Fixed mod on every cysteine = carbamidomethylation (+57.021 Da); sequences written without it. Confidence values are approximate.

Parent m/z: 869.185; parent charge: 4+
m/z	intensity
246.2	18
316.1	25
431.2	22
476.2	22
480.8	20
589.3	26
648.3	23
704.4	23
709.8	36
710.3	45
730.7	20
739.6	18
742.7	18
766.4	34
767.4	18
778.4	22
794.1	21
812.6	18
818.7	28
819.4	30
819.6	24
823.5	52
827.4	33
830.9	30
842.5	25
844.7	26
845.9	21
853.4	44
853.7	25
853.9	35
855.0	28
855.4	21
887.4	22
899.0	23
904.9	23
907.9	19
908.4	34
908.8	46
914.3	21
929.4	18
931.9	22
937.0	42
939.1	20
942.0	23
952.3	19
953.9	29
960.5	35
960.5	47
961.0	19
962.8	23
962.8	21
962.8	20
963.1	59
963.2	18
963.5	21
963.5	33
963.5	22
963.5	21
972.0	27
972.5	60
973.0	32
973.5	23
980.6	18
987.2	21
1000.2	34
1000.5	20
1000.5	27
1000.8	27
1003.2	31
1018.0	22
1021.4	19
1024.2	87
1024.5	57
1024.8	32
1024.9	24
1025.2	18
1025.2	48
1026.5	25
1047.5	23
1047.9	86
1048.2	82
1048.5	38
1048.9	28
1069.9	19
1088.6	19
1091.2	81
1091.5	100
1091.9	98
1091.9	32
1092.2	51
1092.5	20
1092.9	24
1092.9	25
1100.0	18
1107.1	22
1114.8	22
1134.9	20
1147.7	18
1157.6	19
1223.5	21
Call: TTMAALYTHHQYIAGFIM[Oxidation]TGAFAHGAIFFIR
Confidence in the match: 99%
Mods: oxidation on M18
Elemental formula: C163H237N41O40S2
Source protein: Photosystem I P700 chlorophyll a apoprotein A2 (psaB, P19431)
Location: 366-396
Measured neutral mass: 3472.711 Da
What each peak is: y6 at 766.4, y7 at 823.5, y8 at 960.5, y16++ at 907.9, y17++ at 937.0, y18++ at 972.0, y26+++ at 1000.2, y27+++ at 1024.2, y28+++ at 1047.9, y29+++ at 1091.5, b5 at 476.2, b6 at 589.3, b8 at 853.4, b12++ at 710.3, b15++ at 830.9, b3-H2O at 316.1, y6 13C at 767.4

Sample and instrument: The sample was taken from Euglena gracilis. Recorded for this sample: strain: NIES-48; material: cells; treatment: anaerobic (sealed, dark, no shaking, 2 days); medium: nitrogen-free modified Cramer-Myers medium pH 3.5; extract: K-epsilon-GG ubiquitin remnant peptide enrichment; method: timsTOF HT, 60 min gradient, DDA. Digest: trypsin. The fragment scans are low resolution (about ±0.5 m/z).